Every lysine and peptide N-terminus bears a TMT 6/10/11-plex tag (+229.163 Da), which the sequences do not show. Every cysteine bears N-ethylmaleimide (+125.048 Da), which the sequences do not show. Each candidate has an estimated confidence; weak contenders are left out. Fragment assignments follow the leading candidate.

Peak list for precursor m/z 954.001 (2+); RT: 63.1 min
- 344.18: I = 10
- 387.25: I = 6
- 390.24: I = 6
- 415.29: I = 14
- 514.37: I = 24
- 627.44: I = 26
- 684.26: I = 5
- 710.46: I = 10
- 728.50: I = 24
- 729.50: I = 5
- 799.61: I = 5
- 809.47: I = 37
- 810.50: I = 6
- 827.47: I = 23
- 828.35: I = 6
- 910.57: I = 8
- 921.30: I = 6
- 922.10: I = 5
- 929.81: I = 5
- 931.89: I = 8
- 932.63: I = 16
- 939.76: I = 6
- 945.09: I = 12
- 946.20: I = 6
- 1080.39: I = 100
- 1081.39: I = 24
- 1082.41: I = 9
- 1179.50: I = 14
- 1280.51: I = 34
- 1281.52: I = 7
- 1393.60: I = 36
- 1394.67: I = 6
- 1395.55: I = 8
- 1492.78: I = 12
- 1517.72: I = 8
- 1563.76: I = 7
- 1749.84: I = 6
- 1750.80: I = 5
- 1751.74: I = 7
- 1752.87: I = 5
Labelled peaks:
390.24: y3+
1080.39: y9+
1179.50: y10+
1280.51: y11+
1393.60: y12+
1492.78: y13+
1563.76: y14+
344.18: b1+
415.29: b2+
514.37: b3+
627.44: b4+
728.50: b5+
827.47: b6+
1517.72: b12+
710.46: b5-H2O+
809.47: b6-H2O+
387.25: a2+
799.61: a6+
945.09: parent-H2O++
729.50: b5+ isotope
828.35: b6+ isotope
1081.39: y9+ isotope
1281.52: y11+ isotope
1394.67: y12+ isotope
Leading candidate: NAVITVPAYFN[Ammonia-loss]DSQR - 0.65
Observed mass: 1905.987 Da

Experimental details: Organism: Mus musculus. The study developed a mass spectrometric method to detect selenium incorporated into proteins in place of sulfur, focusing on thermogenic adipose tissue in mice. It examined facultative selenocysteine incorporation at cysteine sites such as UCP1 C253 and the effect of dietary selenium supplementation. The peptides result from digestion with trypsin. The measurements used LTQ Orbitrap Velos as the mass spectrometer and CID for fragmentation. Fragment masses are of low resolution, good to about 0.5 m/z.